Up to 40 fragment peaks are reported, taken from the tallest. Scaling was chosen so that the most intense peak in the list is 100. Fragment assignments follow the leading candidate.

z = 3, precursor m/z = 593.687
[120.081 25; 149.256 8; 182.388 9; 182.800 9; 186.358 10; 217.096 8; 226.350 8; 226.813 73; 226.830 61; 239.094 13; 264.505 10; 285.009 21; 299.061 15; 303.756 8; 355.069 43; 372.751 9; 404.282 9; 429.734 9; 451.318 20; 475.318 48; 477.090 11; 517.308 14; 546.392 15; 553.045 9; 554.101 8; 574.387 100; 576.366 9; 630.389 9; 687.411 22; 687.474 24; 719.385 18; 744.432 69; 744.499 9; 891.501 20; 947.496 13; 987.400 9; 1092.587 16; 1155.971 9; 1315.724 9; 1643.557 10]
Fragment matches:
ion	m/z
y5	517.308
y6	630.389
y7	687.411
y8	744.432
y9	891.501
y12	1092.587
b1	404.282
b2	475.318
b3	574.387
b4	687.474
b5	744.499
a3	546.392
imm. F	120.081
Best hit: [TMTpro]-VAVIGSGFGGLSAAIR
Confidence in the match: confident
Intensity explained: 46%; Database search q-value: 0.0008; Taxon: Bdellovibrio bacteriovorus; Neutral mass: 1778.039 Da

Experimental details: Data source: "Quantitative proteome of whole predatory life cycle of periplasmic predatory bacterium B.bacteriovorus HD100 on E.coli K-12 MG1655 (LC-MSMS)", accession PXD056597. organism=Bdellovibrio bacteriovorus HD100. Sample conditions: strain: HD100 and K-12 MG1655; material: cell pellet; genotype: wild type; medium: Ca/HEPES buffer. The protein sample was treated with trypsin for digestion. Instrument: Orbitrap Fusion Lumos.